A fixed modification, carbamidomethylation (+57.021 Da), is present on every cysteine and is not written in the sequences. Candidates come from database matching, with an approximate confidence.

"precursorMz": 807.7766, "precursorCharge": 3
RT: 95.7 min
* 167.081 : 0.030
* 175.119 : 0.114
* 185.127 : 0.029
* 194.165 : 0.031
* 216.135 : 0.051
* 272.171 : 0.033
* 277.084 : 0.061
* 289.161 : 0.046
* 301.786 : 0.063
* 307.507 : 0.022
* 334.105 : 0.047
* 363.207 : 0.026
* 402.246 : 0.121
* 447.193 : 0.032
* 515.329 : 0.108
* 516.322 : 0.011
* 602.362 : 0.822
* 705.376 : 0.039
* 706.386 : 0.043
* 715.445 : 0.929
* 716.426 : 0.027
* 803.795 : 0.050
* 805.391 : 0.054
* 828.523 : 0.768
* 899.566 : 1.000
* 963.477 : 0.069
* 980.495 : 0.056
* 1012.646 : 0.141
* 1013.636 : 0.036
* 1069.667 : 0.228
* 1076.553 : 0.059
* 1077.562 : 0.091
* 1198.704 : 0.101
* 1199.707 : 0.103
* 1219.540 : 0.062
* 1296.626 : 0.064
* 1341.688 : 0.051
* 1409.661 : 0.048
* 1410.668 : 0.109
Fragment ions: 175.119: y1; 185.127: int(IA); 216.135: b2; 277.084: int(M[Oxidation]E); 289.161: y2; 334.105: int(M[Oxidation]EG); 363.207: b3; 402.246: y3; 447.193: int(LM[Oxidation]EG); 515.329: y4; 602.362: y5; 715.445: y6; 828.523: y7; 899.566: y8; 963.477: b10; 1012.646: y9; 1069.667: y10; 1076.553: b11; 1198.704: y11; 1199.707: y11 13C; 1409.661: b14
Proposed sequence: SKFLGNSAASLM[Oxidation]EGIAILSLLNR - 0.99
PTMs: oxidation on M12 | Chemical formula: C106H181N29O33S | Theoretical neutral mass: 2420.3097 Da | Error: -0.7 ppm | Bond coverage: 15 of 22 | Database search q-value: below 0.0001 | Measured neutral mass: 2420.308 Da | Order not fixed by the main ion series: S1-K2, L4-S10

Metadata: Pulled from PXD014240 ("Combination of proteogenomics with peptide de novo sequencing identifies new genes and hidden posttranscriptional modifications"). The sample analysed here came from Sordaria macrospora. Sample details: strain: R19027 (wild type); genotype: wild type; genome: PRJNA391581; material: mycelium; time: 7 days; medium: BMM liquid medium; method: trypsin digestion, pH 8. Proteins were proteolysed with trypsin.